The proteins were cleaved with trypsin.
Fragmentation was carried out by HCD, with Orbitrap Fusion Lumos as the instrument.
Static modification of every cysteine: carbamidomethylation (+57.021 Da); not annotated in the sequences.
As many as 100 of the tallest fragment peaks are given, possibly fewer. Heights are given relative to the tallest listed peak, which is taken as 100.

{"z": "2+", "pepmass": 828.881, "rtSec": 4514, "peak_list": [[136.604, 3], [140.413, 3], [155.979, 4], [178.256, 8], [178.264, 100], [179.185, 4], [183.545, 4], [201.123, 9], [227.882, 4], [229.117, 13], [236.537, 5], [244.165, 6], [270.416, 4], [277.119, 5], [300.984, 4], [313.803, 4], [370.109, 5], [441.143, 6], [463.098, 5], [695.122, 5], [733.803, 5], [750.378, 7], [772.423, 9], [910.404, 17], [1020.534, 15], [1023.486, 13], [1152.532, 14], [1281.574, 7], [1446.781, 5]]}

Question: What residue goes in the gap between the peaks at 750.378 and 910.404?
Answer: The residue mass of cysteine (C) with carbamidomethylation is 160.031, which matches the gap of 160.026.

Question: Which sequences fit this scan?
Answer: VEFEELCADLFER (0.99)

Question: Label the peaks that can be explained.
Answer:
  750.378 y6
  910.404 y7
  1023.486 y8
  1152.532 y9
  1281.574 y10
  229.117 b2
  201.123 a2

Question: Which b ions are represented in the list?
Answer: b2.